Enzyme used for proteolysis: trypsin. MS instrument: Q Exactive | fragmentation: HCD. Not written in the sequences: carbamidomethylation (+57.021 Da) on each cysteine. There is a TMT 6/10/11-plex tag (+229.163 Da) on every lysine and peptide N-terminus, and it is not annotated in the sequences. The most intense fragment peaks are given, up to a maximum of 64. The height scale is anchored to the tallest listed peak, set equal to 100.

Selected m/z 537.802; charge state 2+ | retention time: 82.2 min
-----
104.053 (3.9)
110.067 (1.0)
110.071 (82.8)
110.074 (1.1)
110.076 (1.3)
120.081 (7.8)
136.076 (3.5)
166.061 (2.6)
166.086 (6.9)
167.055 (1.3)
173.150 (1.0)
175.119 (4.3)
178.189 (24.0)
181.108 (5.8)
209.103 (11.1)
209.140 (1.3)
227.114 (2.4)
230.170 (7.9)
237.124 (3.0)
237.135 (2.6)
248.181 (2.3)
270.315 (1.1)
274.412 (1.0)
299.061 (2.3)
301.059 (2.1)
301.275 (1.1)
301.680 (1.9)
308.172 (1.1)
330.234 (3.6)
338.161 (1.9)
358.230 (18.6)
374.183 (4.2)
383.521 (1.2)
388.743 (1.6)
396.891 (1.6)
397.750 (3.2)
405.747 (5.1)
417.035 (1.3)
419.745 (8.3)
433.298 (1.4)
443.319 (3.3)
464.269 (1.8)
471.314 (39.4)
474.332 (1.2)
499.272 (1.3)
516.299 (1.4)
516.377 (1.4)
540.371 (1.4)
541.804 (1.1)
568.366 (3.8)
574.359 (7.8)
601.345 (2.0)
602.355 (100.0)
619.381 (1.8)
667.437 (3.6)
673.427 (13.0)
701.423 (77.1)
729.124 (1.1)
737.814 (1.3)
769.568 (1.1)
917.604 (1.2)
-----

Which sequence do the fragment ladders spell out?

Precursor (2+) at m/z 537.802: neutral mass 1073.589 Da.

From a start of water plus a proton (19.018), the y ions read from the C-terminal end:
y1 166.086: +147.068 = F
y2 237.124: +71.038 = A
y3 374.183: +137.059 = H
Difference between MH+ and the last y ion: 700.41 = a gap, left open

The b series is read from the N-terminus and starts from a proton (1.007):
b1 358.230: +357.223 = Q with the terminal +229.16
b2 471.314: +113.084 = L/I
b3 602.355: +131.041 = M
b4 701.423: +99.068 = V
Last b ion to MH+ minus water: 355.16 = a gap, left open

QLMVHAF is the matched peptide, and its calculated mass is 1073.589 Da. The mass differences alone cannot distinguish L from I.

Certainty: very likely
Assignments:
immonium M	104.053
immonium H	110.071
immonium F	120.081
y1	166.086
int HA-CO	181.108
int HA	209.103
int VH-CO	209.140
whole tag	230.170
y2	237.124
int VH	237.135
int VHA	308.172
a1	330.234
b1	358.230
y3	374.183
b5 2+	419.745
a2	443.319
b2	471.314
a3	574.359
b3	602.355
a4	673.427
b4	701.423